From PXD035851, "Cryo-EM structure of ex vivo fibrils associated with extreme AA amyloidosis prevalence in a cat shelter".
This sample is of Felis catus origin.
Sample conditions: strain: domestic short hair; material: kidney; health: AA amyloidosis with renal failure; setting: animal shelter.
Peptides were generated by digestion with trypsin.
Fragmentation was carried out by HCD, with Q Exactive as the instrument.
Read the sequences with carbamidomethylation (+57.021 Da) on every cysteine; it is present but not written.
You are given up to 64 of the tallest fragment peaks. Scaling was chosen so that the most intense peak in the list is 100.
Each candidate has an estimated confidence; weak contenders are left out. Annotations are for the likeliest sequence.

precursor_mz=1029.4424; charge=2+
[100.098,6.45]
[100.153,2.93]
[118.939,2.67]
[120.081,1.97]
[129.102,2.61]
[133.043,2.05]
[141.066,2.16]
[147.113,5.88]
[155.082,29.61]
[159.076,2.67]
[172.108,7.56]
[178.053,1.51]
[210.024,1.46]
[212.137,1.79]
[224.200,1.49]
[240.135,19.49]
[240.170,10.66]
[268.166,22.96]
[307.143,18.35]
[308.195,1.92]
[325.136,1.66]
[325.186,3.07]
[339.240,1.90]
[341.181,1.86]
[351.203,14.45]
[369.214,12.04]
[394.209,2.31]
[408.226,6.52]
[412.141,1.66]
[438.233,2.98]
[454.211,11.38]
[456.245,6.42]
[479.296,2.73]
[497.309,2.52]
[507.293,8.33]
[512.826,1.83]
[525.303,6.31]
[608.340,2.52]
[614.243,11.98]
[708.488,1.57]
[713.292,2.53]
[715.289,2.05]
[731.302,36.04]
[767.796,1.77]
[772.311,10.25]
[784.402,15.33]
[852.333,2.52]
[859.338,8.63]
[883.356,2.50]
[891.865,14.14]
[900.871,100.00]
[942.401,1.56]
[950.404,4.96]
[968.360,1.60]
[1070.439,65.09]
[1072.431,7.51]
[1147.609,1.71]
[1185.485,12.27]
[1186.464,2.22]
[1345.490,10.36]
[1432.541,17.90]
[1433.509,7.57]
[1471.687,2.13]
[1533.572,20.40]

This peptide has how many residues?
Length: 19 residues.

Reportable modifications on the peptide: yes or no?
Modifications to report: none.

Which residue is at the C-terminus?
Residue: lysine (K).

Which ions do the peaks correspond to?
{"120.081": "imm(F)", "129.102": "y1-H2O", "133.043": "imm(C(cam))", "141.066": "b2-H2O", "147.113": "y1", "155.082": "PG internal", "159.076": "b2", "240.135": "b3-H2O", "268.166": "PGI internal", "307.143": "y2", "369.214": "PGIT internal", "394.209": "b5-H2O", "454.211": "y3", "456.245": "PGITS internal", "497.309": "a6", "507.293": "b6-H2O", "525.303": "b6", "608.340": "b7-H2O", "614.243": "y4", "715.289": "y5", "772.311": "y6", "859.338": "y7", "891.865": "y16-H2O++", "900.871": "y16++", "950.404": "y17++", "1070.439": "y9", "1345.490": "y11", "1533.572": "y13"}

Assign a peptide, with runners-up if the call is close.
GTVPGITSCDPNSGTCFCK
Match confidence: very strong, 99%

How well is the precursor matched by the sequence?
The deviation from the calculated m/z of 1029.4399 is +2.4 ppm.

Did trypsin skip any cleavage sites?
It has none.

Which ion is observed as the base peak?
The peak at m/z 900.871 is y16++: the last 16 residues (PGITSCDPNSGTCFCK), charge 2+.

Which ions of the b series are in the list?
b2 and b6.